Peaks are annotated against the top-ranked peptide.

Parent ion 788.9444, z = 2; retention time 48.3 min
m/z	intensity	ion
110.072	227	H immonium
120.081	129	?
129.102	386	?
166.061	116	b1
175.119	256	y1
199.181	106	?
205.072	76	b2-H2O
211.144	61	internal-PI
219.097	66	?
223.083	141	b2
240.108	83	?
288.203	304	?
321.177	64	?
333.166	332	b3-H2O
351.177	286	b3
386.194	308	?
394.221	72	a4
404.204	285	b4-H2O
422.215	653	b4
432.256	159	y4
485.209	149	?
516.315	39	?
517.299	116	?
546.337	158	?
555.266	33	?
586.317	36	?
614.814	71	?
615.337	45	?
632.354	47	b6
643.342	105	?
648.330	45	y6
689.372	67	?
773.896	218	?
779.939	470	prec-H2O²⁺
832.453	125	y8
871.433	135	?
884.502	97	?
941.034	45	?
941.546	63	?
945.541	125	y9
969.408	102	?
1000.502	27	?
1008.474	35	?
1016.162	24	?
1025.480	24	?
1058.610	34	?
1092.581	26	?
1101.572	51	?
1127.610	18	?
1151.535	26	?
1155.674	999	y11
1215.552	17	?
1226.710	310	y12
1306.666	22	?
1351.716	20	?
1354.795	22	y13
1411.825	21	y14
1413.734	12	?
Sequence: [Formyl]-HGKAPILIATDVASR, probable, 90%
Modifications: formylation on the N-terminus; Chemical formula: C69H117N21O21; Calculated monoisotopic mass: 1575.8733 Da; Intensity explained: 60%; Protein match: Probable ATP-dependent RNA helicase DDX5 (Ddx5, Q61656); Organism: Mus musculus; Neutral mass: 1575.874 Da; Order not fixed by the main ion series: P5-I6, I8-A9, T10-D11, V12-S14

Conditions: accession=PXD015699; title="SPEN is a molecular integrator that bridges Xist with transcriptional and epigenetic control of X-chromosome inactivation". Organism: Mus musculus. The study asks how the Xist-binding protein SPEN mediates gene silencing during X-chromosome loss of activity in mouse embryos and embryonic stem cells. Proteomics after GFP-trap pull-down from nuclear extracts was used to identify protein partners of SPEN's SPOC domain. Experimental condition: material: nuclear extract; extract: GFP-trap immunoprecipitate. The proteins were cleaved with trypsin. Mass spectrometer Q Exactive HF-X, fragmentation HCD.